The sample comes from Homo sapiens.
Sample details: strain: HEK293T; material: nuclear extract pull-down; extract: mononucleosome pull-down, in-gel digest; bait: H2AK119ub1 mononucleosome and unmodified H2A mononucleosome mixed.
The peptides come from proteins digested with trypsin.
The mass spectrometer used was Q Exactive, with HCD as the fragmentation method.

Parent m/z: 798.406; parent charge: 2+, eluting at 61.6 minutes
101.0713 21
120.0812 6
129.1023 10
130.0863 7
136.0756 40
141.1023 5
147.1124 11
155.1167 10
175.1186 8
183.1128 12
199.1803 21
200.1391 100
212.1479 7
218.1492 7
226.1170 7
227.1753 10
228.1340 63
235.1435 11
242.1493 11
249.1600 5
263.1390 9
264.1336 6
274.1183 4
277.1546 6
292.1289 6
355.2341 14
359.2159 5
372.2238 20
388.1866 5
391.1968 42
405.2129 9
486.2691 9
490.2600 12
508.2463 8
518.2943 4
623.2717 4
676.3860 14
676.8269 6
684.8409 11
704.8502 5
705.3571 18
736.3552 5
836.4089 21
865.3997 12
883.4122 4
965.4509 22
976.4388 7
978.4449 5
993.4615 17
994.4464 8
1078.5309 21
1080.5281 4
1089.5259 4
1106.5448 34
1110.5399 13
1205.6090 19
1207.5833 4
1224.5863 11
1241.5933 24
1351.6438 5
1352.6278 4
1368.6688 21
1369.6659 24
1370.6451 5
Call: NIYVLQELDNPGAK and a sodium ion in place of a proton (+21.982 Da), position not fixed by the fragments
Probability correct: 90%
Competing matches: n/a
Protein: X-ray repair cross-complementing protein 6 (XRCC6, P12956) | Residues: 101-114 | Species: Homo sapiens | Precursor neutral mass: 1594.797 Da
Marked peaks: 101.0713 = Q immonium, 129.1023 = y1-H2O+, 130.0863 = y1-NH3+, 136.0756 = Y immonium, 147.1124 = y1+, 200.1391 = a2+, 218.1492 = y2+, 226.1170 = internal PGA, 228.1340 = b2+, 235.1435 = internal YV-CO, 242.1493 = internal LQ, 249.1600 = internal IY-CO, 263.1390 = internal YV, 277.1546 = internal IY, 372.2238 = y4+, 391.1968 = b3+, 486.2691 = y5+, 490.2600 = b4+, 623.2717 = y6+, 684.8409 = y12++, 736.3552 = y7+, 865.3997 = y8+, 976.4388 = y9-NH3+, 993.4615 = y9+, 1089.5259 = y10-NH3+, 1106.5448 = y10+, 1110.5399 = b9+, 1205.6090 = y11+, 1224.5863 = b10+, 1351.6438 = y12-NH3+, 1368.6688 = y12+, 1369.6659 = y12+ M+1